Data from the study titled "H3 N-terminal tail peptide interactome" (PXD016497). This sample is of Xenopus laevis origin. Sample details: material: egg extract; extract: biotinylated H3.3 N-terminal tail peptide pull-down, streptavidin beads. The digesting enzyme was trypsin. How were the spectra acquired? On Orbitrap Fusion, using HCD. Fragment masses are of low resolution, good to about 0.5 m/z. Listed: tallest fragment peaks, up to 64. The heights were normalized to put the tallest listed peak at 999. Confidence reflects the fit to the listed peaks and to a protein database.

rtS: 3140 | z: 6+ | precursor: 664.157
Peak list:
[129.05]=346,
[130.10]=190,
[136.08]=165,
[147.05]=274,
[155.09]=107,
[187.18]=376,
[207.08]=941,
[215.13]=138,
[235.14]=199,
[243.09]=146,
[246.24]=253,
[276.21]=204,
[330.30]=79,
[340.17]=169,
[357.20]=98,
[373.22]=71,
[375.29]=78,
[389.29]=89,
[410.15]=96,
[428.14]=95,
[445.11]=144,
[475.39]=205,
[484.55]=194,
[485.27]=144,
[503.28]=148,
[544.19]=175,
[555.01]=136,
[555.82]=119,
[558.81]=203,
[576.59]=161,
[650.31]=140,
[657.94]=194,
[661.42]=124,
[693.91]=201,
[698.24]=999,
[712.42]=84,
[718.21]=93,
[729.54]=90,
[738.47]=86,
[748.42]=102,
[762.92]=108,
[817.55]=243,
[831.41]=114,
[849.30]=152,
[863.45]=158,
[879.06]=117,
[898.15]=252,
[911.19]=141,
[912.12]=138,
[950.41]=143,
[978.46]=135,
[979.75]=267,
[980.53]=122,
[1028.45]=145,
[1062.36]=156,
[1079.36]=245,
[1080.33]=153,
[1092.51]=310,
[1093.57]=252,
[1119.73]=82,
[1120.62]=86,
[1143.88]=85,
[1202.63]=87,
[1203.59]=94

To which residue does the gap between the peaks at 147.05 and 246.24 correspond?
They sit 99.19 apart, and that matches valine (V) (residue mass 99.07).

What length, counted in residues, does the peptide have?
It contains 36 residues.

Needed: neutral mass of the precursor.
First m/z − 1.00728, then × 6: 3978.898 Da.

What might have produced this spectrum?
SGNADVYENEIPGGQYTNLHFQAHSMGLGNKFKEVK
Probability correct: 0.99

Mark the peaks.
129.05 y1-H2O; 147.05 y1; 979.75 y17^2+; 246.24 y2; 1079.36 b10; 475.39 y8^2+; 544.19 b6; 136.08 imm. Y; 1080.33 b10 isotope; 503.28 y4; 445.11 b5; 485.27 y4-H2O; 950.41 b9; 650.31 y5; 661.42 precursor-H2O^6+; 879.06 y23^3+; 762.92 y20^3+; 357.20 y3-H2O; 428.14 b5-NH3; 1143.88 y20^2+; 1119.73 y10; 330.30 b4; 375.29 y3

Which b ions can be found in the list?
b4, b5, b6, b9 and b10.

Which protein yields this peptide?
Pyruvate carboxylase (LOC108715122, A0A1L8GCZ4), residues 856 to 891 (shared; other genes: 1).